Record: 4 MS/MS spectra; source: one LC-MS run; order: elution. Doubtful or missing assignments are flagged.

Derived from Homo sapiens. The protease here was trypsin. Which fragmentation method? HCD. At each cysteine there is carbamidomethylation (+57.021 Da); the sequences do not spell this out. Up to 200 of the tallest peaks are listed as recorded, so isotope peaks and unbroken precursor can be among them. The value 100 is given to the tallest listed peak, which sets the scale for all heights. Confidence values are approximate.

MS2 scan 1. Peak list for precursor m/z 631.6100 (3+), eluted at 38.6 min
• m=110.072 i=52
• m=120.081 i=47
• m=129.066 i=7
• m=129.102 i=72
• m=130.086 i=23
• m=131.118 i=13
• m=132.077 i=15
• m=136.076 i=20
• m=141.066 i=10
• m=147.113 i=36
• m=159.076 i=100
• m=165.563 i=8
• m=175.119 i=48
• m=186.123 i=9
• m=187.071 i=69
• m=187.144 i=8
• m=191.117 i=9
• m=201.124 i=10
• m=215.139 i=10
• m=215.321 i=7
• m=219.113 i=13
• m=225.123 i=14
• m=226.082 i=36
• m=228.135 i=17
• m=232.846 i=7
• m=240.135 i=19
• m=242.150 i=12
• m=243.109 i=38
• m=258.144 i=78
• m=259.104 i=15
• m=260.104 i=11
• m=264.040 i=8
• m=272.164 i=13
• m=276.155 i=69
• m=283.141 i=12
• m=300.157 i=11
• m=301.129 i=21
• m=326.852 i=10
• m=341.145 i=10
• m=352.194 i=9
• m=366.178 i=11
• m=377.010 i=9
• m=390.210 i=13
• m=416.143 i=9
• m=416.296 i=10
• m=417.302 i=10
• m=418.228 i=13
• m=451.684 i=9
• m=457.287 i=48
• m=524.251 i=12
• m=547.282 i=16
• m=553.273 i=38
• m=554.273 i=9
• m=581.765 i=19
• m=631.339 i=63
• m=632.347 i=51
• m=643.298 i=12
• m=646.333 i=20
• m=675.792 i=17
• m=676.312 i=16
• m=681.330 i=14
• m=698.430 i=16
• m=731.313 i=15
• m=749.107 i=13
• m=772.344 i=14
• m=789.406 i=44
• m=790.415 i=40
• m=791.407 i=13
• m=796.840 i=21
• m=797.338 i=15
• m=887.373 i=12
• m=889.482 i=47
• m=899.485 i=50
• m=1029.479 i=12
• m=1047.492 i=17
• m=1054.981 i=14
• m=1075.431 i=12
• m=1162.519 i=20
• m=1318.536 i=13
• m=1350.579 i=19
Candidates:
  DAIN(deam)QGMDEELERDEK [weak, 50%]
  DAINQ(deam)GMDEELERDEK [weak, 40%]
  DAINQGMDEELERDEK with an M+1 precursor [very weak, 5%]
Peak labels under the best match:
* 129.102 = y1-H2O
* 130.086 = y1-NH3
* 147.113 = y1
* 159.076 = a2
* 187.071 = b2
* 258.144 = y2-H2O
* 272.164 = a3
* 276.155 = y2
* 300.157 = b3
* 524.251 = y8(2+)
* 547.282 = y4
* 581.765 = y9(2+)
* 675.792 = y11(2+)
* 731.313 = b7
* 789.406 = y6
* 790.415 = y6 M+1
* 1029.479 = y8-H2O
* 1047.492 = y8
* 1162.519 = y9
* 1350.579 = y11

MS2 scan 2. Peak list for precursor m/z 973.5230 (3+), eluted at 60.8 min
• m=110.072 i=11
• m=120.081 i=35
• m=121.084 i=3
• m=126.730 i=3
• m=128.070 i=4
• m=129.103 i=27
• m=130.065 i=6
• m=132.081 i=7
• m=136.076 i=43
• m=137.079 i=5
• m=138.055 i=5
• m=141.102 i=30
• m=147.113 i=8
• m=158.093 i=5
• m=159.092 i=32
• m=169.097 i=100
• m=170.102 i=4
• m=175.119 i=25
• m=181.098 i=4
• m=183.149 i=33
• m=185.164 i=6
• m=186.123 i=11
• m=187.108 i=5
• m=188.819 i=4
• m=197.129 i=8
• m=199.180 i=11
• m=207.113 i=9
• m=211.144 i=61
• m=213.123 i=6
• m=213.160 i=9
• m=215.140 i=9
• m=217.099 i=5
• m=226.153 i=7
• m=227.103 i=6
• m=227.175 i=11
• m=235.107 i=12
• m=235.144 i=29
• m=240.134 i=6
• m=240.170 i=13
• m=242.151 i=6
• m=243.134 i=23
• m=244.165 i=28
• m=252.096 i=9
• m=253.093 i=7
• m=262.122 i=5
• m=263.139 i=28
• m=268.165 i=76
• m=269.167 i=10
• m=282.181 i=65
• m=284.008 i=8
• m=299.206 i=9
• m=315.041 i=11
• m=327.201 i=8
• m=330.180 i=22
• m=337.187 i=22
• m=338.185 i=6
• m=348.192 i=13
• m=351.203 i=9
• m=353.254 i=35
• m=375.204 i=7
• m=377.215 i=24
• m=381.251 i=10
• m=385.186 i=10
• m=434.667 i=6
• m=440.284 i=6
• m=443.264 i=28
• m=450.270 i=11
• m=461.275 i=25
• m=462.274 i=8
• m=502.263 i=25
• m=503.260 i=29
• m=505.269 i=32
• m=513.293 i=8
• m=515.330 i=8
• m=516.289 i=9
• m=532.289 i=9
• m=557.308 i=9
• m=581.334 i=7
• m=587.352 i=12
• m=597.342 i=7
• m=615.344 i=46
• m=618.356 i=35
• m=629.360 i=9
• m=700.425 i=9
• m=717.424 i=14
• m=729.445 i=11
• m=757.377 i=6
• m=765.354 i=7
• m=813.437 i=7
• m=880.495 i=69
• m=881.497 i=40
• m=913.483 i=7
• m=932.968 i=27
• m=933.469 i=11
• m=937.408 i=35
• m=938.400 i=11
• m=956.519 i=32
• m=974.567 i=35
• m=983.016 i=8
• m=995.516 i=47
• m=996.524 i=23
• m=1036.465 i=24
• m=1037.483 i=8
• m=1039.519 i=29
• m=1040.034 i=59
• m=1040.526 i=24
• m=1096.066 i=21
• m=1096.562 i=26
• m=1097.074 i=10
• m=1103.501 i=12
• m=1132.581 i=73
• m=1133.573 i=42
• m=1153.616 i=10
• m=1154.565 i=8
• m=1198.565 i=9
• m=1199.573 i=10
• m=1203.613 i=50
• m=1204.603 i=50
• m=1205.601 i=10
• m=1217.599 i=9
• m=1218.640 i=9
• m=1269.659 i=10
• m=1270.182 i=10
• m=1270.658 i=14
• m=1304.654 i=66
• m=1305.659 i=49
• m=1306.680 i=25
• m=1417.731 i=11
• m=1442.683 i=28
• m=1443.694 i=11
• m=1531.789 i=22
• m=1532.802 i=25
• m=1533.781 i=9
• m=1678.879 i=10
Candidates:
  LPAVSFLLGGVWFNLTAHDYVIQTTR [very strong, 99%]
Calculated mass: 2917.5490 Da
Error: -0.6 ppm
Bonds covered: 20 of 25
Peak labels:
* 110.072 = immonium H
* 120.081 = immonium F
* 121.084 = immonium F M+1
* 136.076 = immonium Y
* 137.079 = immonium Y M+1
* 141.102 = internal PA-CO
* 158.093 = y1-NH3
* 159.092 = immonium W
* 169.097 = internal PA
* 170.102 = internal PA M+1
* 175.119 = y1
* 183.149 = a2
* 185.164 = internal VI-CO
* 187.108 = internal VS
* 197.129 = internal LT-H2O
* 199.180 = internal LL-CO
* 207.113 = internal SF-CO
* 211.144 = b2
* 213.160 = internal VI
* 215.140 = internal LT
* 217.099 = internal SF-H2O
* 227.175 = internal LL
* 235.107 = internal SF
* 235.144 = internal YV-CO
* 242.151 = internal IQ
* 253.093 = internal HD
* 263.139 = internal YV
* 268.165 = internal PAV
* 269.167 = internal PAV M+1
* 282.181 = b3
* 327.201 = internal LGGV
* 330.180 = internal SFL-H2O
* 348.192 = internal SFL
* 353.254 = a4
* 375.204 = internal FNL
* 377.215 = y3
* 381.251 = b4
* 450.270 = b5-H2O
* 461.275 = internal SFLL
* 502.263 = internal PAVSF
* 505.269 = y4
* 587.352 = a6
* 597.342 = b6-H2O
* 615.344 = b6
* 618.356 = y5
* 717.424 = y6
* 880.495 = y7
* 881.497 = y7 M+1
* 932.968 = y15(2+)
* 933.469 = y15(2+) M+1
* 995.516 = y8
* 996.524 = y8 M+1
* 1039.519 = y18(2+)
* 1096.066 = y19(2+)
* 1096.562 = y19(2+) M+1
* 1132.581 = y9
* 1203.613 = y10
* 1269.659 = y22(2+)
* 1304.654 = y11
* 1305.659 = y11 M+1
* 1417.731 = y12
* 1531.789 = y13
* 1532.802 = y13 M+1
* 1678.879 = y14

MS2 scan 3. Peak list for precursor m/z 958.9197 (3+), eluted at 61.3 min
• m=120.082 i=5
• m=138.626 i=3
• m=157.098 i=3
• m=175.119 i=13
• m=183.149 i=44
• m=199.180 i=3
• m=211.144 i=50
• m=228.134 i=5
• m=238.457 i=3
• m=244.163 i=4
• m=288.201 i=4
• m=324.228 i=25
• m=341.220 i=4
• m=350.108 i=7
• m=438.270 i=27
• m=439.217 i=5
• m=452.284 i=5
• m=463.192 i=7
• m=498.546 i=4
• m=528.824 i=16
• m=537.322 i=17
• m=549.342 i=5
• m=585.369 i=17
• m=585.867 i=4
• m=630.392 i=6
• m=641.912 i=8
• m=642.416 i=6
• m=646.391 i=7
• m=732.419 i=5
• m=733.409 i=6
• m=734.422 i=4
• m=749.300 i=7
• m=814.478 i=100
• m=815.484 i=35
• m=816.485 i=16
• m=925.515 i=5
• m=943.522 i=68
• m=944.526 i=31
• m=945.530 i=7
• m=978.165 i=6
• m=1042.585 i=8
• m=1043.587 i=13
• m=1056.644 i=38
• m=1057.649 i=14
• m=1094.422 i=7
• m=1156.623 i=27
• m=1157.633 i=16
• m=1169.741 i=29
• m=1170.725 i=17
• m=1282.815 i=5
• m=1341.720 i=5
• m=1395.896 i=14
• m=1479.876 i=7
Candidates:
  SPPPLLQPLLLLLPLLNVEPSGATLIR [strong, 90%]
Calculated mass: 2873.7358 Da
Error: +0.5 ppm
Bonds covered: 11 of 26
Peak labels:
* 157.098 = a2
* 175.119 = y1
* 183.149 = internal PL-CO
* 211.144 = internal PL
* 228.134 = internal LN
* 288.201 = y2
* 324.228 = internal PLL
* 341.220 = internal LLN
* 438.270 = internal PLLN
* 452.284 = internal PLLQ
* 549.342 = internal PPLLQ
* 630.392 = y6
* 646.391 = internal PPPLLQ
* 814.478 = y8
* 815.484 = y8 M+1
* 816.485 = y8 M+2
* 925.515 = y9-H2O
* 943.522 = y9
* 944.526 = y9 M+1
* 945.530 = y9 M+2
* 1042.585 = y10
* 1056.644 = b10
* 1057.649 = b10 M+1
* 1156.623 = y11
* 1157.633 = y11 M+1
* 1169.741 = b11
* 1282.815 = b12
* 1395.896 = b13

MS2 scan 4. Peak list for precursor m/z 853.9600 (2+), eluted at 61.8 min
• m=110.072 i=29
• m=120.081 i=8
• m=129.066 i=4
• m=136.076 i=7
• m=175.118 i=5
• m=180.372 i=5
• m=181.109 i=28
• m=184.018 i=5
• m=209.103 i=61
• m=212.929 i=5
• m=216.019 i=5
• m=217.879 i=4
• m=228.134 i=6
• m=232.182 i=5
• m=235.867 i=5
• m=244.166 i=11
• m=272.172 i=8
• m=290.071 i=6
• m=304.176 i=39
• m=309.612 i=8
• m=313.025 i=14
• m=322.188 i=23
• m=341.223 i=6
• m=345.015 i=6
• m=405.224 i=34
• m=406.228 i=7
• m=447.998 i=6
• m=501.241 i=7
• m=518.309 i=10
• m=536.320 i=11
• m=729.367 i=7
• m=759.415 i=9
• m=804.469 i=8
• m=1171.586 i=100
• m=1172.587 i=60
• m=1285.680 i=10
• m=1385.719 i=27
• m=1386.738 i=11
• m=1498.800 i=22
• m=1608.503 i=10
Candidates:
  HAITLPWESLWTPR [strong, 90%]
Calculated mass: 1705.8940 Da
Error: +6.7 ppm
Bonds covered: 6 of 13
Peak labels:
* 110.072 = immonium H
* 175.118 = y1
* 181.109 = a2
* 209.103 = b2
* 272.172 = y2
* 304.176 = b3-H2O
* 322.188 = b3
* 405.224 = b4-H2O
* 406.228 = b4-H2O M+1
* 518.309 = b5-H2O
* 536.320 = b5
* 759.415 = y6
* 1171.586 = y9
* 1172.587 = y9 M+1
* 1385.719 = y11
* 1498.800 = y12